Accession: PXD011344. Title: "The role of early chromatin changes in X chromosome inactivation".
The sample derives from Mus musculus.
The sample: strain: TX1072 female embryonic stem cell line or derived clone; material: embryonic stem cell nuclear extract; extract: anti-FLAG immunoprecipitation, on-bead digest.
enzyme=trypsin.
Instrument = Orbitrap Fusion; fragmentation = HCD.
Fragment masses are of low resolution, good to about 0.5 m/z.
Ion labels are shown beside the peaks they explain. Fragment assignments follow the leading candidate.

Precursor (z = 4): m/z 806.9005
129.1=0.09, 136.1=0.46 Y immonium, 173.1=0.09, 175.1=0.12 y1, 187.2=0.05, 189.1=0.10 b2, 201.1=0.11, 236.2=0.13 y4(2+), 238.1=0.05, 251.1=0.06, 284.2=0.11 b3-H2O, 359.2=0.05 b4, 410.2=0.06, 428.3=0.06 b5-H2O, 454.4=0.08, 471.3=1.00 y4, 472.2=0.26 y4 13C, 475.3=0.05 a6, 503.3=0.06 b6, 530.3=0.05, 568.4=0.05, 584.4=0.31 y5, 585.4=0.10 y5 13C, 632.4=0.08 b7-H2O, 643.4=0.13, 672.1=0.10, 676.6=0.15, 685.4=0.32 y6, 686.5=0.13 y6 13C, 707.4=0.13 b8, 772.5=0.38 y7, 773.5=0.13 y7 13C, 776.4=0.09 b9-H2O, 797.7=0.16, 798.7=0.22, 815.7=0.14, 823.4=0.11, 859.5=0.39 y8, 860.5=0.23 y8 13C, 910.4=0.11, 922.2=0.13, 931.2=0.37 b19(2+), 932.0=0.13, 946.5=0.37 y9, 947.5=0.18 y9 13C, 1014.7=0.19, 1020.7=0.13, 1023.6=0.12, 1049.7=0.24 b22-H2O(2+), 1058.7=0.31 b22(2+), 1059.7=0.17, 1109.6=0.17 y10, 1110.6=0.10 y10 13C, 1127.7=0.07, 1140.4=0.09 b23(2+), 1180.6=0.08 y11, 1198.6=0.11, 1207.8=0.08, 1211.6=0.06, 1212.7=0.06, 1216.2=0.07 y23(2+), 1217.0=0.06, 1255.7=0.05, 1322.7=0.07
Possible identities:
* TSLGSGFGSPSVTDSRPLNPSAYSSSTLPAQR, 0.99
Monoisotopic mass: 3223.5745 Da
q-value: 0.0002
From protein: Plakophilin-4 (Pkp4, Q68FH0)
Residues: 238-269
Organism: Mus musculus
Observed mass: 3223.573 Da
Order taken from the database: T1-S2, L3-G4, S5-G6, F7-G8, P10-N19, P20-S21, P29-Q31